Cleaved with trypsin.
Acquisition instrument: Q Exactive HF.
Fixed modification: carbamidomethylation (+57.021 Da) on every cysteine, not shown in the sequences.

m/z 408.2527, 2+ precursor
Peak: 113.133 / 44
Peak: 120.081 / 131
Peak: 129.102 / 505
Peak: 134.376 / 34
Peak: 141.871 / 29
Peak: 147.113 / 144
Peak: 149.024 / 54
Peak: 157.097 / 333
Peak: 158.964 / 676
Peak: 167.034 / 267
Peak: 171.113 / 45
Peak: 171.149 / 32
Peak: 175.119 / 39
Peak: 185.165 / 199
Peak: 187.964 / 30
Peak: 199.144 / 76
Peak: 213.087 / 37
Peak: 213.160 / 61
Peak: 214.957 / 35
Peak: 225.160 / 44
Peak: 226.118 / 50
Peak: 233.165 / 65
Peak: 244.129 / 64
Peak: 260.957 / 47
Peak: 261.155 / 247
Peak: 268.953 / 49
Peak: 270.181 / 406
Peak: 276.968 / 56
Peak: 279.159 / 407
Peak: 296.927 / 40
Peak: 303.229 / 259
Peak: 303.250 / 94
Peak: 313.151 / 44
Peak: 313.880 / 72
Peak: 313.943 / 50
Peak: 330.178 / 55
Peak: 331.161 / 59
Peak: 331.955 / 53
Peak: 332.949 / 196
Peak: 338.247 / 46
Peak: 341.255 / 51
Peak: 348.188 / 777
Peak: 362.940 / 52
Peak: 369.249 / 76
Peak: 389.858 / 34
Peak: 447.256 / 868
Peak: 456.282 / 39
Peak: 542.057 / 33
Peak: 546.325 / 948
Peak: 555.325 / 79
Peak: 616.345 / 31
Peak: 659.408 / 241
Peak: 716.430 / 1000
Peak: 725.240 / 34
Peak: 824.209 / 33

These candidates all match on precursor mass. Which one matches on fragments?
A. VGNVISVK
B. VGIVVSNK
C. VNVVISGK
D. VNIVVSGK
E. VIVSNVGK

Answer: B

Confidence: 0.99
Annotated peaks:
m/z 147.11: y1
m/z 261.16: y2
m/z 348.19: y3
m/z 447.26: y4
m/z 546.33: y5
m/z 659.41: y6
m/z 716.43: y7
m/z 157.10: b2
m/z 270.18: b3
m/z 369.25: b4
m/z 244.13: y2-NH3
m/z 330.18: y3-H2O
m/z 331.16: y3-NH3
m/z 129.10: a2
m/z 341.26: a4
m/z 171.11: int GI
m/z 171.15: int VV-CO
m/z 185.17: int IV-CO
m/z 199.14: int VV
m/z 213.16: int IV